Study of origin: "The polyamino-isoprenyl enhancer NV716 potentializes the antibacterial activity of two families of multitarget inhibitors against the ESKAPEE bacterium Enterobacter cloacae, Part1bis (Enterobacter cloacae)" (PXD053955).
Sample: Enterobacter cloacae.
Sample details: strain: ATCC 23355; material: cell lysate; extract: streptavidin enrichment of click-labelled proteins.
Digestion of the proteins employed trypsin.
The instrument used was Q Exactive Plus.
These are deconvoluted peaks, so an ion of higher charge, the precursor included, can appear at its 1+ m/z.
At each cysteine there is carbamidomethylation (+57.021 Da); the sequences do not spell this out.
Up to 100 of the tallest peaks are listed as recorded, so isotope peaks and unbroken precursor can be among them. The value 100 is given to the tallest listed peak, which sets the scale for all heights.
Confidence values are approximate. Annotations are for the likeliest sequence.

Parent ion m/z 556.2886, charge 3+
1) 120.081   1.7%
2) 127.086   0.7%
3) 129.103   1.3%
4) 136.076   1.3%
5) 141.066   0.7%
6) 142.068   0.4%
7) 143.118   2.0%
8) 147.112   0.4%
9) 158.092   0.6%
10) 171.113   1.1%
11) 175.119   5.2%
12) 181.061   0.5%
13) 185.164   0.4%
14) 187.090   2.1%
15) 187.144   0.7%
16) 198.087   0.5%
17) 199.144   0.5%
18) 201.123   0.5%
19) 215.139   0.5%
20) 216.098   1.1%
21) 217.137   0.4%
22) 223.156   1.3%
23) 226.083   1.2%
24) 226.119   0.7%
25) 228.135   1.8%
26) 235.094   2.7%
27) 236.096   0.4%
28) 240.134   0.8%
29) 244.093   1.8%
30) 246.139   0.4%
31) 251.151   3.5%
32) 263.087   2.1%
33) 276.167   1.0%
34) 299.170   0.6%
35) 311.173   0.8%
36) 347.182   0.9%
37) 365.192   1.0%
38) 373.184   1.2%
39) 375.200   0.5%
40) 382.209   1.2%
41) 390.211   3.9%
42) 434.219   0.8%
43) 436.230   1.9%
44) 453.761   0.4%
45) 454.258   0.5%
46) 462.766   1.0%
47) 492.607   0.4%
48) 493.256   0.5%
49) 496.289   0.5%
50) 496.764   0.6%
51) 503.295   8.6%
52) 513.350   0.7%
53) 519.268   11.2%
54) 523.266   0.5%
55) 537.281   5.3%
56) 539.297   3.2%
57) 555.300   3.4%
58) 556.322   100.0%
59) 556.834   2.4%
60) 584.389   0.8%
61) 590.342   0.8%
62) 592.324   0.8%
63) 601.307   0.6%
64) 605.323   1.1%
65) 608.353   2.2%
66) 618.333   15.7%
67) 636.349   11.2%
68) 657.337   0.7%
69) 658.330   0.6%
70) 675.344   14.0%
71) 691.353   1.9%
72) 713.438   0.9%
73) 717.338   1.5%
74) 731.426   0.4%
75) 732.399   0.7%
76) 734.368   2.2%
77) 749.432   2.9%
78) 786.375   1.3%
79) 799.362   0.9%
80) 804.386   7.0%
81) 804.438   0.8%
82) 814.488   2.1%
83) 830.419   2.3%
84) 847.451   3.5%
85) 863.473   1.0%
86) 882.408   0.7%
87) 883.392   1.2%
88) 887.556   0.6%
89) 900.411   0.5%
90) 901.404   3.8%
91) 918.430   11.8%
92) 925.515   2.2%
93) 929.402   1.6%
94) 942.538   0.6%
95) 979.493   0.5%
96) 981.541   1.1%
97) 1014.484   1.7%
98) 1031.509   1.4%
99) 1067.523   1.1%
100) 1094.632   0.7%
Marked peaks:
y1-NH3	158.092
y1	175.119
int(NT-H2O)	198.087
int(TV)	201.123
int(NT)	216.098
a2	223.156
int(NE-H2O)	226.083
int(LN)	228.135
int(NE)	244.093
b2	251.151
y2	276.167
int(LNA)	299.170
b3-H2O	347.182
b3	365.192
y3-NH3	373.184
y3	390.211
b4	436.230
b9++	496.764
y4	503.295
b5-H2O	519.268
b5	537.281
a6	608.353
b6	636.349
y6-H2O	657.337
y6	675.344
b7-H2O	731.426
b7-NH3	732.399
b7	749.432
y7-H2O	786.375
y7	804.386
b8	863.473
y8-H2O	900.411
y8-NH3	901.404
y8	918.430
y9-NH3	1014.484
y9	1031.509
Putative peptide: HLNATVINEGDINTR (near certain)
PTMs: none
Calculated monoisotopic mass: 1665.8434 Da
Precursor error: +0.3 ppm
Matched intensity: 38%
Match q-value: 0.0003
Neutral mass: 1665.844 Da
Order taken from the database: H1-L2, G10-D11